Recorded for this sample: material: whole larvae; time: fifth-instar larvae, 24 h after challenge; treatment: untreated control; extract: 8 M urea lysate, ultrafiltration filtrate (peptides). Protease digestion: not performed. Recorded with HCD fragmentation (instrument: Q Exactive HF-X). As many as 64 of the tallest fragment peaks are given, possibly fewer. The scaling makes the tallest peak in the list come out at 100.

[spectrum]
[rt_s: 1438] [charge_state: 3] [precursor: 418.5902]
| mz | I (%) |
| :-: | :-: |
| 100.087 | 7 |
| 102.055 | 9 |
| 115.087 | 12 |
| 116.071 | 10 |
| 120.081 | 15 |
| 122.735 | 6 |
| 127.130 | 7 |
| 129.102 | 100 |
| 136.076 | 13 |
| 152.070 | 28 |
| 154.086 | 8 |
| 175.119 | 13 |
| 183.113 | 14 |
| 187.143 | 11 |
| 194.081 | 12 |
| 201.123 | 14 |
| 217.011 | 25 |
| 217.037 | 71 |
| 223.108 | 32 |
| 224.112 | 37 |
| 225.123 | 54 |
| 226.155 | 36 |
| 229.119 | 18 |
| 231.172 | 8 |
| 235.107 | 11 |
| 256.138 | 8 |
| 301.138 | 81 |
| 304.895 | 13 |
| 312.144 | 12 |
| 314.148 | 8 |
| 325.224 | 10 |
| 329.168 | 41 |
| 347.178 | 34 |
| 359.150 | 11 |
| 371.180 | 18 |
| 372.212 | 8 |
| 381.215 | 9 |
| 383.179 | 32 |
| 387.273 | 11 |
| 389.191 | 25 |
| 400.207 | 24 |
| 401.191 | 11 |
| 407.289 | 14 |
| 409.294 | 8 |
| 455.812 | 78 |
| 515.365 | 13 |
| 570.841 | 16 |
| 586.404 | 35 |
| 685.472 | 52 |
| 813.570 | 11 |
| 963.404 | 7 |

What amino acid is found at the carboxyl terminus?
Arginine, i.e. R.

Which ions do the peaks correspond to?
455.81 [y8^2]; 685.47 [y6]; 586.40 [y5]; 229.12 [b2]; 570.84 [y10^2]; 407.29 [y7^2]; 201.12 [a2]; 515.37 [y4]; 175.12 [y1]; 387.27 [y3]; 813.57 [y7]; 325.22 [int. PKV]

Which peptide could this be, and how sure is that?
LDDPKVAKVLR 99%

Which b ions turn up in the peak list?
b2.